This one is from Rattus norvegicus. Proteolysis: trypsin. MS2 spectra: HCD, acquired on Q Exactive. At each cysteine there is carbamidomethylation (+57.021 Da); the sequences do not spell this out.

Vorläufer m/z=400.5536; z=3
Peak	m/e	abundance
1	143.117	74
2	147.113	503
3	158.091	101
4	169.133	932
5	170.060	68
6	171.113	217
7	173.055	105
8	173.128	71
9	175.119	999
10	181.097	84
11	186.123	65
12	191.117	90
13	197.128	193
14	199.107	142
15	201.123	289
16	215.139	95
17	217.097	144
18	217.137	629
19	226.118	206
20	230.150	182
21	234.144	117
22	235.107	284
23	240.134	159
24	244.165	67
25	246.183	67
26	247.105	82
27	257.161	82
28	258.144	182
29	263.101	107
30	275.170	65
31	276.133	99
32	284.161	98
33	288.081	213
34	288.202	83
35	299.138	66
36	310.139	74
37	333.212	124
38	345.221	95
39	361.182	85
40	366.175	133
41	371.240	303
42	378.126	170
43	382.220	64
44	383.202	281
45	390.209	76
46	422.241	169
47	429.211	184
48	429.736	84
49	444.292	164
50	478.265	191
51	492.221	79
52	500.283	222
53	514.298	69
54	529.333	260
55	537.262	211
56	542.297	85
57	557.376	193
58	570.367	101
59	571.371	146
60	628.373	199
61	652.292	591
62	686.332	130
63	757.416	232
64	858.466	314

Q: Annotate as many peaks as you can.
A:
y1: 175.119
a2: 217.137
y7: 858.466
y3: 371.240
y6: 757.416
y4: 500.283
y5: 628.373
y8 2+: 478.265
y1-NH3: 158.091
y7 2+: 429.736
y2-NH3: 257.161
y3 2+: 186.123

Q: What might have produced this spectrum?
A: IMPTEKEPVR 99%

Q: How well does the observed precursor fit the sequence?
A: theoretical_mz=400.5533; error=+0.8 ppm.

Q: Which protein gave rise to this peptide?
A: Sodium-coupled neutral amino acid transporter 3 (Slc38a3, Q9JHZ9), residues 455 to 464.